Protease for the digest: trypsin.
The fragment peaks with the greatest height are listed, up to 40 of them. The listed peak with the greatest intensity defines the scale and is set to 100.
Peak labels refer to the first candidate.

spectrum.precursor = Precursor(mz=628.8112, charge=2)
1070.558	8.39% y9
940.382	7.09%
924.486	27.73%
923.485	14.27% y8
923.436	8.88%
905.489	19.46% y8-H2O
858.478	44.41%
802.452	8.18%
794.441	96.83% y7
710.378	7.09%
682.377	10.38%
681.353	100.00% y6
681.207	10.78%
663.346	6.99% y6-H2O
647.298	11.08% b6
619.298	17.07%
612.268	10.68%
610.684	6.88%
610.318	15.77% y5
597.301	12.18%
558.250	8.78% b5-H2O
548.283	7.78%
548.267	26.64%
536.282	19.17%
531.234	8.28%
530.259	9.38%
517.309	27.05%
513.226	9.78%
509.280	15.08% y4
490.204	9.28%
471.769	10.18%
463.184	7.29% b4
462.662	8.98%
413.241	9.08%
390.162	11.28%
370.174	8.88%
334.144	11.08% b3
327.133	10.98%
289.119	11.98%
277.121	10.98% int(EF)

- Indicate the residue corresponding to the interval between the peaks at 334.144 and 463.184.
  Delta = 129.040; match: glutamate (E) (residue mass 129.043).

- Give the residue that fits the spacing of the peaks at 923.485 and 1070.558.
  Gap of 147.073 observed, consistent with residue mass 147.068 for phenylalanine (F).

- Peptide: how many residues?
  Residue count: 11.

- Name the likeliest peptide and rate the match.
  {"GEFELATQSFK": "99%"}

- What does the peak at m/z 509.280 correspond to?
  That's y4 at m/z 509.280, in other words the last 4 residues (QSFK), charge 1+.

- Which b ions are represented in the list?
  b3, b4 and b6.

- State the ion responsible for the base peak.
  m/z 681.353 corresponds to y6, i.e. the last 6 residues (ATQSFK), charge 1+.